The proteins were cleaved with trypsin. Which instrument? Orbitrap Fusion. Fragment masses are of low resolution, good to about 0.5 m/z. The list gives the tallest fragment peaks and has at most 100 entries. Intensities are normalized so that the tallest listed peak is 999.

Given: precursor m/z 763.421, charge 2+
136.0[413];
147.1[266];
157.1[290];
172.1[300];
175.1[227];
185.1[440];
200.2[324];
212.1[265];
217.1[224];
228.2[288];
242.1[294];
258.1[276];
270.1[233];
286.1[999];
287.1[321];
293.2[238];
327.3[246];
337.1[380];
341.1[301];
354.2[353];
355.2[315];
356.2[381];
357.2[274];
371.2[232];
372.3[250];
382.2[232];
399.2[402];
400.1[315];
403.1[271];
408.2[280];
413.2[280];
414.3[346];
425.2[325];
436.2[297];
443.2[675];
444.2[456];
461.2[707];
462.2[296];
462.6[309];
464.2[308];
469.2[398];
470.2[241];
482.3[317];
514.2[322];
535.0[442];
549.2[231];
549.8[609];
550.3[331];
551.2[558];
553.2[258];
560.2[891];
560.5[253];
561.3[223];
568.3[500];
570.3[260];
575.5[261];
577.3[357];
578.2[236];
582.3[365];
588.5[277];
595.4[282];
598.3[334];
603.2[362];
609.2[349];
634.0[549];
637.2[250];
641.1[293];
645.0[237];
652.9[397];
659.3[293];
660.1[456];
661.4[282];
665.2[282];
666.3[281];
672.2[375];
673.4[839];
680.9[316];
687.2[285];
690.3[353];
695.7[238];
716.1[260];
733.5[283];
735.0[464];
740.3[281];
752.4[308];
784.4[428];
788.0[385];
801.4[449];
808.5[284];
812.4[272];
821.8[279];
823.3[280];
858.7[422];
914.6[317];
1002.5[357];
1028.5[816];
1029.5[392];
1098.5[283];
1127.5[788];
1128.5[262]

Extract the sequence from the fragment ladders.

Given a precursor m/z of 763.421 and a charge of 2+, the neutral mass equals 1524.827 Da.

The y series is read from the C-terminus and starts from water plus a proton (19.018):
y1 147.1: +128.1 = K/Q
y ion 461.2: +314.1 = a gap (could be K/Q + W, in either order)
y ion 560.2: +99.0 = V
y ion 673.4: +113.2 = L/I
y ion 801.4: +128.0 = K/Q
y ion 914.6: +113.2 = L/I
y ion 1028.5: +113.9 = N
y ion 1127.5: +99.0 = V
From the last y ion to the whole peptide (MH+): 398.3 = unidentified residues

b fragments, read from the N-terminus, starting with one proton (1.007):
b2 172.1: +171.1 = a gap (could be G + N, in either order)
b3 286.1: +114.0 = N
b4 399.2: +113.1 = L/I

That gives {171.1}NLVNL(K/Q)LV{314.1}(K/Q); these steps do not settle the rest. Read L as L or I.

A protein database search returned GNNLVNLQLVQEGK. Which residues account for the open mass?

The gap of 171.1 is GN, calculated 171.064.
The gap of 314.1 is QEG, calculated 314.123.
The peptide's calculated mass is 1524.826 Da.

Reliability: 0.98
Identified fragments: y1 = 147.1, y4 = 461.2, y5 = 560.2, y6 = 673.4, y7 = 801.4, y8 = 914.6, y9 = 1028.5, y10 = 1127.5, y13^2 = 735.0, b2 = 172.1, b3 = 286.1, b4 = 399.2, a3 = 258.1, a4 = 371.2, y4 13C = 462.2, y9 13C = 1029.5, y10 13C = 1128.5